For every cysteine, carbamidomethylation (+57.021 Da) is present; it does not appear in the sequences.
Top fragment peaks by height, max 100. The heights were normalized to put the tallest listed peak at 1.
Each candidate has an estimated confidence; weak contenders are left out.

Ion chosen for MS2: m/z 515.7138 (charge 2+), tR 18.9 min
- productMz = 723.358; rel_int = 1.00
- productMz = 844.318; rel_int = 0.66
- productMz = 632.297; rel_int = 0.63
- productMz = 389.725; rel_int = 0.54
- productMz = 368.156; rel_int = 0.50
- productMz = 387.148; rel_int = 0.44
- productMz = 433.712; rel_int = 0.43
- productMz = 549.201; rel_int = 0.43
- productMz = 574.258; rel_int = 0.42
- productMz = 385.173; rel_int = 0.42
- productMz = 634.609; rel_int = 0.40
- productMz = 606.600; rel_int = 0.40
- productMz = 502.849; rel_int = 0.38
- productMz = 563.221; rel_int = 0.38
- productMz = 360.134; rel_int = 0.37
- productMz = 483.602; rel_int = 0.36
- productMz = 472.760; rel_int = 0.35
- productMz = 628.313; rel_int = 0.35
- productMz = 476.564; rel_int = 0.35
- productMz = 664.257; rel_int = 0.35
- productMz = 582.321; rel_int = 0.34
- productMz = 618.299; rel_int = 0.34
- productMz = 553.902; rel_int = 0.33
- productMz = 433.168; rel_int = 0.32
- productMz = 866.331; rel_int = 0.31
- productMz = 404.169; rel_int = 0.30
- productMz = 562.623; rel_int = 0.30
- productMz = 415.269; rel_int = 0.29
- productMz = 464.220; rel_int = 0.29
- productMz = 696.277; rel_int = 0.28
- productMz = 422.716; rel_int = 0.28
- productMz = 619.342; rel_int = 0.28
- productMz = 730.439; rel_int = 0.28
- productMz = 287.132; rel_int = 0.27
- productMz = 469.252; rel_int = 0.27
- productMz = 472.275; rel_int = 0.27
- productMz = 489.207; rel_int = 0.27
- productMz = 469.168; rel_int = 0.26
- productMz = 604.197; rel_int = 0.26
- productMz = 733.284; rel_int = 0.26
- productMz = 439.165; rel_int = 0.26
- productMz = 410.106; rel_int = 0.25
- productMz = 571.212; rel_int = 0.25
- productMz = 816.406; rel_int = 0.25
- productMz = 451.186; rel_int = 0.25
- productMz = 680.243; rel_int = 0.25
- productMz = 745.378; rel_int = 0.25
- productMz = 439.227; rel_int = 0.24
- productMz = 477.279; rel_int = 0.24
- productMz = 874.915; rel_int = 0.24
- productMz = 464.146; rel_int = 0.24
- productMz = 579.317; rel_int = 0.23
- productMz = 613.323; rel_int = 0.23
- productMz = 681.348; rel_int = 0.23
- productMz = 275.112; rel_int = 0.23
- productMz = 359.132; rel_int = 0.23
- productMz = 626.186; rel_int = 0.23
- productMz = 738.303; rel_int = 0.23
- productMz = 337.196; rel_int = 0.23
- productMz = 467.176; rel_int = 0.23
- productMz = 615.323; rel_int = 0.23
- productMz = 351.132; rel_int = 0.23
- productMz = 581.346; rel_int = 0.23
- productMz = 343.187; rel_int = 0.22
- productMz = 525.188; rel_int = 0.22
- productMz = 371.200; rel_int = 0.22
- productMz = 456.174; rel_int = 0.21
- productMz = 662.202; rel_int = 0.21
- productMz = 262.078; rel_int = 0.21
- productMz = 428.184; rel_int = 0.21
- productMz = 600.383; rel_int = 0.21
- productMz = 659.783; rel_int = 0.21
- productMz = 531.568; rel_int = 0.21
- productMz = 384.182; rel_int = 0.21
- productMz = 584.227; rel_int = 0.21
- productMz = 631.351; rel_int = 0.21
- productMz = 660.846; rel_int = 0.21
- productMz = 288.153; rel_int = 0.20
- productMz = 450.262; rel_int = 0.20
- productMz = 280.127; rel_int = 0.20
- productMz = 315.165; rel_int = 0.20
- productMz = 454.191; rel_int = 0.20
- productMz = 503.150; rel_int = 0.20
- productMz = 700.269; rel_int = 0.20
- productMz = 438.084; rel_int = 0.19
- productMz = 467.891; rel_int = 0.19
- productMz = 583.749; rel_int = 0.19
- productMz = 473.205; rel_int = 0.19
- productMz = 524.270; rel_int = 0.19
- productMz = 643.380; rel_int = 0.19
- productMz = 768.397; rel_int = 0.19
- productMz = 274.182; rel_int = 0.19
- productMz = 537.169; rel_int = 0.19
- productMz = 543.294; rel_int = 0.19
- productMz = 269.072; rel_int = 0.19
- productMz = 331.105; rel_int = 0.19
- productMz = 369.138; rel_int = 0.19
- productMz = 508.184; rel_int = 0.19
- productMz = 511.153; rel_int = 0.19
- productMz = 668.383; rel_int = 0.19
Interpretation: SVTDCTSNF
Certainty: more likely than not
Observed mass: 1029.413 Da
Fragment assignments:
280.127  y2
844.318  y7
288.153  b3
664.257  b6
451.186  y4-NH3
385.173  b4-H2O
733.284  b7-H2O

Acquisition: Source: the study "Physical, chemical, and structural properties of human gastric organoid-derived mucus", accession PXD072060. Species in the dataset: Homo sapiens and Sus scrofa domesticus. Conditions of this sample: material: bioengineered gastric mucus (organoid air-liquid interface monolayer); strain: gastric organoid. Enzymatic digestion was performed using trypsin. Analysis was carried out on Bruker Daltonics timsTOF series.